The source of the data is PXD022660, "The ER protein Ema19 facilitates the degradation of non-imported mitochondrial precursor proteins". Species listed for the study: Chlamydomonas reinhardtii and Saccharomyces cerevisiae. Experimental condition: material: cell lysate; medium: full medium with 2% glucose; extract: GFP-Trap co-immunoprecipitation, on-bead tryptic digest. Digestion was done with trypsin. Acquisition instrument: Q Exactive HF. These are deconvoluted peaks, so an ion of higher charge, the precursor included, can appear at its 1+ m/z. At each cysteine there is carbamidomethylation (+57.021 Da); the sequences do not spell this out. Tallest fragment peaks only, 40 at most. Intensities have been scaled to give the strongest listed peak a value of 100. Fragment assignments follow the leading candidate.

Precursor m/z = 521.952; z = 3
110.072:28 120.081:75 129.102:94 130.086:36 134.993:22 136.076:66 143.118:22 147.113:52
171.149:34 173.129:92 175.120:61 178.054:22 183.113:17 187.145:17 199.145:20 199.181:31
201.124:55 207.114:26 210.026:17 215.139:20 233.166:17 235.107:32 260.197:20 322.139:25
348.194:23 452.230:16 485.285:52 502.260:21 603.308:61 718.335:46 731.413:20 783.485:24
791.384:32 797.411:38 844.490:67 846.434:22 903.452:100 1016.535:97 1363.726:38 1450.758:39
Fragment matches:
120.081: imm F
173.129: a2
175.120: y1
183.113: b2-H2O
201.124: b2
207.114: int(SF-CO)
235.107: int(SF)
322.139: int(SSF)
348.194: int(SFI)
452.230: y8++
502.260: y4
603.308: y5
718.335: y6
846.434: y7
903.452: y8
1016.535: y9
1363.726: y12
1450.758: y13
Interpretation: LSSFILGKDTPTER (near certain, 99%)
Formula: C69H114N18O23; Calculated monoisotopic mass: 1562.8304 Da; Bonds covered: 9 of 13; Stretches of unproven order: S3-I5, P11-E13